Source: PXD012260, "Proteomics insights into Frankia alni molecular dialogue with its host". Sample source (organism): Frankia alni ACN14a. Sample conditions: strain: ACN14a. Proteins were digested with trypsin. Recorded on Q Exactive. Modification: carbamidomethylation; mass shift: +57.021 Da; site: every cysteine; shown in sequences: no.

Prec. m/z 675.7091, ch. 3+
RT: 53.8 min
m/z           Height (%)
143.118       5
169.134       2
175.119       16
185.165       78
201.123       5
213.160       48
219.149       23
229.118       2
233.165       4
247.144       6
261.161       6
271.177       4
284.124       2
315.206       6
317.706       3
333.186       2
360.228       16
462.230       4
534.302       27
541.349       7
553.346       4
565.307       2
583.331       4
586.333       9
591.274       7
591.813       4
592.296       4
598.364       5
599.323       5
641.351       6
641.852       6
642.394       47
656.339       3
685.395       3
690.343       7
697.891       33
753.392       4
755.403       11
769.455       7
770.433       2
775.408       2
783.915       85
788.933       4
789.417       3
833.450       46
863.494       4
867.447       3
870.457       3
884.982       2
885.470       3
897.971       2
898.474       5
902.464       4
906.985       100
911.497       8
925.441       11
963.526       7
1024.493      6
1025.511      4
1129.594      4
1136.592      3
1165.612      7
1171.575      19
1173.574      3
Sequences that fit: {"VIFVGDLVDRGPDTPGVLR": 0.99}
Theoretical neutral mass: 2024.1055 Da
Error: -0.0 ppm
Matched intensity: 79%
Backbone bonds with an ion: 14 of 18
Organism: Frankia alni
Measured neutral mass: 2024.105 Da
Annotation:
y1	175.119
a2	185.165
int. DL-CO	201.123
b2	213.160
int. FV-CO	219.149
int. DL	229.118
int. IF-CO	233.165
int. FV	247.144
int. IF	261.161
y5²⁺	271.177
b3	360.228
y10²⁺	534.302
y5	541.349
b11²⁺	586.333
y11²⁺	591.813
y12²⁺	641.351
y12²⁺ iso1	641.852
y6	642.394
y13²⁺	697.891
y14²⁺	755.403
y15-NH3²⁺	775.408
y15²⁺	783.915
y16²⁺	833.450
y17-H2O²⁺	897.971
y17-NH3²⁺	898.474
y17²⁺	906.985
y9	911.497
y18²⁺	963.526